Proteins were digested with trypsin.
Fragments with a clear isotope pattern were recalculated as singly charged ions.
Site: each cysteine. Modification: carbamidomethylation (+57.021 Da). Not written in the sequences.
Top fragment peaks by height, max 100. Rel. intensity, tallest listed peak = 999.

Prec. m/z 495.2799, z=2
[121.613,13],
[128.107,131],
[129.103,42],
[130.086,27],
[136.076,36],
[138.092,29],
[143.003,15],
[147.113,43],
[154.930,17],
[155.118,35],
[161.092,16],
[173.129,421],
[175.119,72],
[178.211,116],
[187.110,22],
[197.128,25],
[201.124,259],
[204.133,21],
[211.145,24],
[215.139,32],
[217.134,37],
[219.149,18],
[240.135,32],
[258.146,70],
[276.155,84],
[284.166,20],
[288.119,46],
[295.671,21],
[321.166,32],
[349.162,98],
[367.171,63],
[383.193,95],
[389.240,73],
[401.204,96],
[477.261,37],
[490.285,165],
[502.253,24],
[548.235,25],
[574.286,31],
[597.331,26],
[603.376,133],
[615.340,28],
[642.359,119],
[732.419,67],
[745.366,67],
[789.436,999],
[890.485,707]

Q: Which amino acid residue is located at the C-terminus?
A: Lysine, i.e. K.

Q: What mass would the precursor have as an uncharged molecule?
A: The value is 988.545 Da, the product of (m/z − 1.00728) and 2.

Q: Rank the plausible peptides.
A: {"VTGEITLEK": 0.99}

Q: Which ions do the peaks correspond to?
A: y1-H2O at 129.103, y1-NH3 at 130.086, y1 at 147.113, a2 at 173.129, IT-H2O internal at 197.128, b2 at 201.124, IT internal at 215.139, b3-H2O at 240.135, b3 at 258.146, y2 at 276.155, TGE internal at 288.119, y3 at 389.240, TGEI internal at 401.204, y4 at 490.285, y5 at 603.376, y6 at 732.419, y7 at 789.436, y8 at 890.485

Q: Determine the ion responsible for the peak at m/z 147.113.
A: For m/z 147.113, the assignment is y1: the last residue (K), charge 1+.

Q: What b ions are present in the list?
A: b2 and b3.

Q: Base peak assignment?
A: Ion y7 is the peak at m/z 789.436: the last 7 residues (GEITLEK), charge 1+.

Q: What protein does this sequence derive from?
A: Ell-associated factor Eaf (SFRICE_004237, A0A2H1VKF4, Spodoptera frugiperda), residues 110 to 118; number of other genes with the same peptide: 2.